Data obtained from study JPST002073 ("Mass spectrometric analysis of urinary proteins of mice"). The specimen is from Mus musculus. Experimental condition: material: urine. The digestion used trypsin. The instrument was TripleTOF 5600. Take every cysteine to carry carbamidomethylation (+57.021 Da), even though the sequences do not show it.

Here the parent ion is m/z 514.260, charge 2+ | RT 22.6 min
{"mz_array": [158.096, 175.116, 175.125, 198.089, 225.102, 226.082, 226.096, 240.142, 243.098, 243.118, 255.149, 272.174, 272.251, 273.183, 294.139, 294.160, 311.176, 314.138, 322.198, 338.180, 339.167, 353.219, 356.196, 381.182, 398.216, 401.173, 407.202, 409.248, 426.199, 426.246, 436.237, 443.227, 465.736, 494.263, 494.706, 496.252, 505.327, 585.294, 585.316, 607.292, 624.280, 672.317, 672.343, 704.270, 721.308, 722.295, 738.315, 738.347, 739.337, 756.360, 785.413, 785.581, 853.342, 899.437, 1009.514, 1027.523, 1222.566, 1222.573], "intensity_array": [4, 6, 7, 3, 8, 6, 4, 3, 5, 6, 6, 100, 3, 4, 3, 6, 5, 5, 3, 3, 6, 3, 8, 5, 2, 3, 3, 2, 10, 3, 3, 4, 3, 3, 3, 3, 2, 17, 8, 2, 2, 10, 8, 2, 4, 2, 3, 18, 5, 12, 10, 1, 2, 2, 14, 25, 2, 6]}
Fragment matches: y1 +R at 175.116; y2 +P at 272.174; y5 +PTD at 585.294; y6 +S at 672.343; y7 +L at 785.413; b3 +QNL at 356.196; b4 +S at 443.227; b7 +PTD at 756.360; y1-NH3 at 158.096; y2-NH3 at 255.149; b2-H2O at 225.102; b2-NH3 at 226.082; b3-H2O at 338.180; b3-NH3 at 339.167; b4-NH3 at 426.199; b7-H2O at 738.347; b7-NH3 at 739.337; prec at 1027.523; internal PTD at 314.138
Proposed sequence: QNLSPTDPR (confidence 99%)
Calculated monoisotopic mass: 1026.5094 Da; Cleavages seen: 5 of 8; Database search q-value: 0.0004; Protein's organism: Mus musculus